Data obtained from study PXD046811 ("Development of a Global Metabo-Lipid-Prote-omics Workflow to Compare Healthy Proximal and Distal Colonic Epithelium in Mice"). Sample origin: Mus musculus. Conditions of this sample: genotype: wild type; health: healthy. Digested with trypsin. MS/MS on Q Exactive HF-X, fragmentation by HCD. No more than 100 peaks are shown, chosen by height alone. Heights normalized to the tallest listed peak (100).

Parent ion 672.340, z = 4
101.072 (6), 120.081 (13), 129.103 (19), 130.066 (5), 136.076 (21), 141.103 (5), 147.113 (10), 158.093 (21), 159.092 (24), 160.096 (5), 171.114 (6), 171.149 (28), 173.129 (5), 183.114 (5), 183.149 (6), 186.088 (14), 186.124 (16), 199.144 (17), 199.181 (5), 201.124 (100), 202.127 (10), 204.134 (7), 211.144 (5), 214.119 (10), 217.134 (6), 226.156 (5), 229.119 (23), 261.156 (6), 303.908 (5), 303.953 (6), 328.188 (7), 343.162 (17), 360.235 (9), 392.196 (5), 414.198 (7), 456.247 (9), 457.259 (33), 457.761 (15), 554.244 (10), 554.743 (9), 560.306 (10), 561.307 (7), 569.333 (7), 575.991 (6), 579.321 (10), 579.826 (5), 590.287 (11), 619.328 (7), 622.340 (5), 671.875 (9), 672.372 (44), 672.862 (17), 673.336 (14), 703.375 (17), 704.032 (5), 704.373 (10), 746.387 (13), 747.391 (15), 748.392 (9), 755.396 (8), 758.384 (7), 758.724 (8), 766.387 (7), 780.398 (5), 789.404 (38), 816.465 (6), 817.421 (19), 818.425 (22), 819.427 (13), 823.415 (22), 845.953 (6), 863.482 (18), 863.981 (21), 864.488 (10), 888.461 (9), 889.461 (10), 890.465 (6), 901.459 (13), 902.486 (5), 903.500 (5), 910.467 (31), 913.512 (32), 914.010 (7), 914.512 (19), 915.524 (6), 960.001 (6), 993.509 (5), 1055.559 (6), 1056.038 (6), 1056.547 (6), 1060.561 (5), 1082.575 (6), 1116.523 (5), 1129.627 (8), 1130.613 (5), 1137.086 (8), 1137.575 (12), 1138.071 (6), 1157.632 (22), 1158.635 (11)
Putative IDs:
1. DINAYN[-17.0265]GETPTEKLPFPIIDDKGR (70%)
2. something else (30%)
Labelled peaks:
mz,ion
120.08,immonium F
136.08,immonium Y
158.09,y1-NH3
159.09,y4+++
183.15,LP-CO internal
186.09,NA internal
186.12,KG internal
201.12,a2
202.13,a2 isotope
211.14,LP internal
229.12,b2
343.16,b3
360.24,y3
414.20,b4
456.25,PTEK internal
457.26,y8++
457.76,y8++ isotope
569.33,PTEKL internal
575.99,y15+++
579.32,y10++
579.83,y10++ isotope
590.29,y5
703.38,y6
704.03,y19+++
704.37,y6 isotope
758.38,y20+++
758.72,y20+++ isotope
816.47,y7
863.48,y15++
863.98,y15++ isotope
864.49,y15++ 2nd isotope
913.51,y8
914.51,y8 isotope
1055.56,y19++
1137.09,y20++
1157.63,y10
1158.64,y10 isotope